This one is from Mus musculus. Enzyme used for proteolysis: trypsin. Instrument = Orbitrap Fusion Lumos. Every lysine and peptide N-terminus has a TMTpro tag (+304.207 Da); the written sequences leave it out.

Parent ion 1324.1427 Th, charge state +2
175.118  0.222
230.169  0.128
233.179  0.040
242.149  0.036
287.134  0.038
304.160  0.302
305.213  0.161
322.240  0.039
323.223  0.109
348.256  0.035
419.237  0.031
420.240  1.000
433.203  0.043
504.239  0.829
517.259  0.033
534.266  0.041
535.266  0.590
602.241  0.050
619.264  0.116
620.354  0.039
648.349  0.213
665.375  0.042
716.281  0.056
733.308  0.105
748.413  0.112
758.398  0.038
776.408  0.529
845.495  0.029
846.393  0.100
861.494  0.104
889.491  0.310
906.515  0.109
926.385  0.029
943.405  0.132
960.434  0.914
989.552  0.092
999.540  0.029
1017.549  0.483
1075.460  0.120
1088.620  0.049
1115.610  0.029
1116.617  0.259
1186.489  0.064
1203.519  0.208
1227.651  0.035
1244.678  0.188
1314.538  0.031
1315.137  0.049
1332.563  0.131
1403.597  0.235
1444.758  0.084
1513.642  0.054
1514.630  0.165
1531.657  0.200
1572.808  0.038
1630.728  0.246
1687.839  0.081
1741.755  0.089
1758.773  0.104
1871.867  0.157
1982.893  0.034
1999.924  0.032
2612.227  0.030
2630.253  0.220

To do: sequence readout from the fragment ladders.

Neutral mass 2646.271 Da (precursor m/z 1324.1427, 2+).

y series, read from the C-terminus, starting from water plus a proton (19.018):
y1 175.118: +156.100 = R
y2 304.160: +129.042 = E
y3 433.203: +129.043 = E
y4 504.239: +71.036 = A
y5 619.264: +115.025 = D
y6 733.308: +114.044 = N
y7 846.393: +113.085 = L/I
y8 960.434: +114.041 = N
y9 1075.460: +115.026 = D
y10 1203.519: +128.059 = Q
y11 1332.563: +129.044 = E
y12 1403.597: +71.034 = A
y13 1531.657: +128.060 = Q
y14 1630.728: +99.071 = V
y15 1758.773: +128.045 = Q
y16 1871.867: +113.094 = L/I
y17 1999.924: +128.057 = Q
End of the y ladder to MH+: 647.35 = an unread stretch

b-ion series, N-terminus onward, starting at 1.007 (a proton):
b1 420.240: +419.233 = maybe D, after taking off the terminal +304.21
b2 535.266: +115.026 = D
b3 648.349: +113.083 = L/I
b4 776.408: +128.059 = Q
b5 889.491: +113.083 = L/I
b6 1017.549: +128.058 = Q
b7 1116.617: +99.068 = V
b8 1244.678: +128.061 = Q
b10 1444.758: +200.080 = possibly A + E, or C + P
b11 1572.808: +128.050 = Q
b12 1687.839: +115.031 = D

Reading, N- to C-terminus: [419.233 Da]DLQLQVQAEQDNLNDAEER (unresolved stretches are given as masses). I and L are not distinguished.

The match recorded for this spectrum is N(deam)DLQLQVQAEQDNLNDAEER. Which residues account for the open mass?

(tmtpro)-N(deam) weighs 419.234, for the gap of 419.233.
Peptide mass: 2646.269 Da (calculated).

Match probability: 99%
Explained peaks:
ion	m/z
y1+	175.118
internal LQ	242.149
y2-NH3+	287.134
y2+	304.160
intact tag	305.213
b1+	420.240
y3+	433.203
y4+	504.239
b2-H2O+	517.259
b2+	535.266
y5-NH3+	602.241
y5+	619.264
a3+	620.354
b3+	648.349
y6-NH3+	716.281
y6+	733.308
a4+	748.413
b4-H2O+	758.398
b4+	776.408
y7+	846.393
a5+	861.494
b5+	889.491
y8-NH3+	943.405
y8+	960.434
a6+	989.552
b6-H2O+	999.540
b6+	1017.549
y9+	1075.460
a7+	1088.620
b7+	1116.617
y10-NH3+	1186.489
y10+	1203.519
b8-NH3+	1227.651
b8+	1244.678
precursor-H2O++	1315.137
y11+	1332.563
y12+	1403.597
b10+	1444.758
y13-H2O+	1513.642
y13-NH3+	1514.630
y13+	1531.657
b11+	1572.808
y14+	1630.728
b12+	1687.839
y15-NH3+	1741.755
y15+	1758.773
y16+	1871.867
y17-NH3+	1982.893
y17+	1999.924